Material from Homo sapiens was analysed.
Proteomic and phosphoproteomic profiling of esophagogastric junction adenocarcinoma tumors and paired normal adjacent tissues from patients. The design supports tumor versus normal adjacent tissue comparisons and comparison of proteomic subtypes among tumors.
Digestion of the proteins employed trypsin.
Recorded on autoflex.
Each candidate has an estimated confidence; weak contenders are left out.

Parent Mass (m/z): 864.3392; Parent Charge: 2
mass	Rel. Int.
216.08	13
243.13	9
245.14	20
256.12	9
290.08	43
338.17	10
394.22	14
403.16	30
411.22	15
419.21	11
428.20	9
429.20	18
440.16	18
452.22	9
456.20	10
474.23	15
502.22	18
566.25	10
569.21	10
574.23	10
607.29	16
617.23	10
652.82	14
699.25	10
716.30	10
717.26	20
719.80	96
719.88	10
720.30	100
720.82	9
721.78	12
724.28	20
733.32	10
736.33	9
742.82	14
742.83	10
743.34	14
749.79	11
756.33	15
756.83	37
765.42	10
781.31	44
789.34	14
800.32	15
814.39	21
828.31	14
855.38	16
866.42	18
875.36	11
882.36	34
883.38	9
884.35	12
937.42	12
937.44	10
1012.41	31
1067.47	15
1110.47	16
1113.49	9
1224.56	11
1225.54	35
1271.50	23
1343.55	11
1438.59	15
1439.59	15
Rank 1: EC[+57.0215]PAC[+57.0215]VETGC[+57.0215]AWC[+57.0215]K
ID confidence: 90%
Modifications: carbamidomethylation on C2, carbamidomethylation on C5, carbamidomethylation on C10 and carbamidomethylation on C13; Elemental formula: C69H106N20O24S4; Intensity explained: 39%; Backbone bonds with an ion: 6 of 13
Fragment ions:
724.28	y5
781.31	y6
882.36	y7
1110.47	y9
1438.59	y12
719.80	y12^2
290.08	b2
717.26	b6
440.16	b4-H2O
699.25	b6-H2O
828.31	b7-H2O
428.20	int. PAC[+57.0215]V
720.30	y12^2 M+1
1439.59	y12 M+1